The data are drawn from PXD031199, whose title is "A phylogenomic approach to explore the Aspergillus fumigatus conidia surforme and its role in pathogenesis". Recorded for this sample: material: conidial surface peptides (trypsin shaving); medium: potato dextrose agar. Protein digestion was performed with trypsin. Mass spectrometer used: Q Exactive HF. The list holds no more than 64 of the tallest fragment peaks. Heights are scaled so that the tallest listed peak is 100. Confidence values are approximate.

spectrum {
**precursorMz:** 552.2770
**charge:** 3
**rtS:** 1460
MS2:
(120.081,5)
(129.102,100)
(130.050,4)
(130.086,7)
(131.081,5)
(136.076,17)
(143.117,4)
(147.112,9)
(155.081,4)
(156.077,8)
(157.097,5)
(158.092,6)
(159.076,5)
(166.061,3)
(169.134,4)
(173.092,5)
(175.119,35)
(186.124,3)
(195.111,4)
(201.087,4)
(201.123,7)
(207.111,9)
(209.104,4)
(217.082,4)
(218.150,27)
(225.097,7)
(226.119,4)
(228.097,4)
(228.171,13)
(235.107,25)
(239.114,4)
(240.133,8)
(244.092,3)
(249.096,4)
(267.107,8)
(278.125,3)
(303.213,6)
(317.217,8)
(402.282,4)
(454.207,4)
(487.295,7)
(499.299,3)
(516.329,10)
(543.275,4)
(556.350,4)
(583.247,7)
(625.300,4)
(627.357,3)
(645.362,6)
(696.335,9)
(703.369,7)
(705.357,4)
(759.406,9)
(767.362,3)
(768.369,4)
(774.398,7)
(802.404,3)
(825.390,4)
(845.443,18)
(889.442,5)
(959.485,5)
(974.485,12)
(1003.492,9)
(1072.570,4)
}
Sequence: ASSAHELAENENVKR
Probability correct: 99%
PTMs: none | Molecular formula: C67H111N23O26 | Share of listed intensity explained: 25% | Backbone bonds with an ion: 12 of 14 | Precursor neutral mass: 1653.809 Da | Order not shown by the fragments: A1-S2, A4-H5
Ions assigned: 131.081 is a2, 158.092 is y1-NH3, 159.076 is b2, 175.119 is y1, 228.097 is b3-H2O, 303.213 is y2, 402.282 is y3, 454.207 is b5, 499.299 is y4-NH3, 516.329 is y4, 583.247 is b6, 627.357 is y5-H2O, 645.362 is y5, 696.335 is b7, 705.357 is y12(2+), 759.406 is y6, 767.362 is b8, 959.485 is y8, 1072.570 is y9